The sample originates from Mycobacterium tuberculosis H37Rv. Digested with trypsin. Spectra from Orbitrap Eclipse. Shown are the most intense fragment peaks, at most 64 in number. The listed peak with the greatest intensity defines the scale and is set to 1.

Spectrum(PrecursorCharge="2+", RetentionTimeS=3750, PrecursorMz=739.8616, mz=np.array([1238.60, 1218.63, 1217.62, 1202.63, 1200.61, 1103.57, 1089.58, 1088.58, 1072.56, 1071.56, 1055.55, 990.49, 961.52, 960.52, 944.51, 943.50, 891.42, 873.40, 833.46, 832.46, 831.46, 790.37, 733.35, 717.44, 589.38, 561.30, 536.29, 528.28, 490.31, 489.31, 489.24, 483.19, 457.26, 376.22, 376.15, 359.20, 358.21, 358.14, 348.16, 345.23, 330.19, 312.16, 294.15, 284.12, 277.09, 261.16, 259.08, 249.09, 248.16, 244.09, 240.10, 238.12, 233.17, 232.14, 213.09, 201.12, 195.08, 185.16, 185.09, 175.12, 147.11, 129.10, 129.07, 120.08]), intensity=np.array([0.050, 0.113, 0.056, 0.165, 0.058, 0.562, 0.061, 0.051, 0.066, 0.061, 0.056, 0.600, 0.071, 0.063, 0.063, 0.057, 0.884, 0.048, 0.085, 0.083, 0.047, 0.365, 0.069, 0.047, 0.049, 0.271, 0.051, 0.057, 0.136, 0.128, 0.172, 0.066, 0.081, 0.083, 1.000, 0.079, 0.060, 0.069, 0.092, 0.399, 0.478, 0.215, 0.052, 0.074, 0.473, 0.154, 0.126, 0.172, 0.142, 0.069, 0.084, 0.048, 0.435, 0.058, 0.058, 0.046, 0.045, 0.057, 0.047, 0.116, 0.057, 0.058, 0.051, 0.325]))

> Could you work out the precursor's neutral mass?
That works out to 1477.709 Da: (m/z − 1.00728) × 2.

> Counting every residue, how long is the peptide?
Peptide length = 14 residues.

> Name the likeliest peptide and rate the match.
M[Oxidation]EVLVTGGDTDLGR
Posterior probability: 99%

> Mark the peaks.
175.12 [y_1] | 201.12 [VT internal] | 213.09 [b_2-CH4SO] | 232.14 [y_2] | 249.09 [a_2] | 259.08 [b_2-H2O] | 277.09 [b_2] | 312.16 [b_3-CH4SO] | 345.23 [y_3] | 348.16 [a_3] | 358.14 [b_3-H2O] | 376.15 [b_3] | 489.24 [b_4] | 561.30 [y_5] | 733.35 [y_7] | 790.37 [y_8] | 873.40 [y_9-H2O] | 891.42 [y_9] | 990.49 [y_10] | 1103.57 [y_11] | 1202.63 [y_12]

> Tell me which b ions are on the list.
b2, b3 and b4.

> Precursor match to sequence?
The calculated value is m/z 739.8614, and the resulting error is +0.3 ppm.

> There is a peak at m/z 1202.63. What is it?
The ion observed at m/z 1202.63 is y_12. It represents the last 12 residues (VLVTGGDTDLGR), charge 1+.

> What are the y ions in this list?
y1, y2, y3, y5, y7, y8, y9, y10, y11 and y12.